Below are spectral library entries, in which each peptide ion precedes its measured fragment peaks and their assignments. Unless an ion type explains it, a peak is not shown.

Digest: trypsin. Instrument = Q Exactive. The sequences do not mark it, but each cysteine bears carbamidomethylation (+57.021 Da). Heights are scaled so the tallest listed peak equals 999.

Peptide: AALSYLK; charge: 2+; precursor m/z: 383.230
84.081 201 immonium K-NH3
86.097 999 immonium L/I
115.087 810 a2
129.103 268 y1-H2O
130.087 138 y1-NH3
136.076 418 immonium Y
143.082 364 b2
147.113 387 y1
157.134 109 internal AL-CO
185.129 46 internal AL
223.108 86 internal SY-CO
242.187 41 y2-H2O
249.161 66 internal YL-CO
251.103 181 internal SY
254.150 19 internal ALS-H2O
260.197 342 y2
272.161 53 internal ALS
277.155 17 internal YL
346.177 298 internal LSY-H2O
364.188 148 internal LSY
423.261 185 y3
510.293 580 y4
605.370 24 y5-H2O
623.376 432 y5
694.415 182 y6
Assignment confidence: high

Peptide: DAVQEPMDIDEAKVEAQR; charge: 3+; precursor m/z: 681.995
159.077 99 a2
175.119 41 y1
187.072 152 b2
201.106 35 internal PM-CO
228.135 65 internal VQ
229.101 22 internal PM
230.113 43 internal QE-CO
240.098 28 internal QE-H2O
247.075 20 internal MD
258.109 52 internal QE
258.145 15 a3
286.140 72 b3
344.128 194 internal PMD
374.216 68 y3
456.748 10 y8-H2O++
457.211 29 internal PMDI
503.258 96 y4
543.242 14 b5
572.240 42 internal PMDID
602.327 187 y5
730.422 140 y6
801.459 200 y7
912.490 27 y8-H2O
930.502 199 y8
1027.515 18 y9-H2O
1045.528 488 y9
1158.611 280 y10
1273.640 406 y11
1404.686 174 y12
1501.733 999 y13
1612.763 179 y14-H2O
1630.768 27 y14
1723.790 26 b16-H2O
1740.815 74 y15-H2O
1741.818 90 y15-H2O iso1
Assignment confidence: high

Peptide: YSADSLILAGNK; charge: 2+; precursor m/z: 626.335
129.103 261 y1-H2O
130.087 64 y1-NH3
136.076 999 immonium Y
147.113 44 y1
159.076 59 internal SA
173.129 22 internal SL-CO
183.113 29 internal SL-H2O
185.129 25 internal LA
187.071 18 internal AD
201.123 60 internal SL
223.108 222 a2
233.092 142 b2-H2O
251.102 79 b2
261.156 53 y2
274.104 56 internal SAD
298.139 33 internal DSL-H2O
301.154 19 y3-NH3
304.127 22 b3-H2O
314.208 26 internal SLI
316.151 19 internal DSL
318.177 73 y3
389.214 139 y4
502.298 100 y5
615.382 84 y6
728.460 22 y7
815.492 19 y8
930.517 41 y9
1001.562 41 y10
Assignment confidence: high

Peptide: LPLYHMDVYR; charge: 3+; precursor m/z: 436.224
104.053 104 immonium M
110.071 413 immonium H
136.076 403 immonium Y
158.092 62 y1-NH3
175.119 262 y1
183.149 402 a2
211.144 195 b2
247.074 25 internal MD
269.106 51 internal HM
273.134 88 internal YH-CO
301.128 155 internal YH
321.155 55 y2-NH3
338.181 71 y2
346.142 16 internal MDV
384.132 42 internal HMD
414.214 72 internal LYH
432.170 41 internal YHM
511.265 24 internal PLYH
552.277 298 y4
683.317 576 y5
820.376 999 y6
983.438 330 y7
1096.525 105 y8
1193.569 118 y9
Assignment confidence: high

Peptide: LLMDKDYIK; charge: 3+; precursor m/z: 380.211
104.053 573 immonium M
129.103 999 y1-H2O
130.086 700 y1-NH3
136.076 195 immonium Y
147.113 730 y1
199.181 606 a2
219.080 53 internal MD-CO
227.176 127 b2
244.130 358 internal DK
247.076 51 internal MD
249.160 139 internal YI-CO
251.102 127 internal DY-CO
260.197 230 y2
277.156 28 internal YI
279.098 244 internal DY
333.696 43 y5++
359.157 328 internal DKD
375.171 43 internal MDK
407.190 109 internal KDY
423.261 291 y3
490.197 200 internal MDKD
520.276 98 y4-H2O
522.220 308 internal DKDY
538.291 309 y4
666.384 279 y5
781.410 881 y6
912.440 437 y7
Assignment confidence: high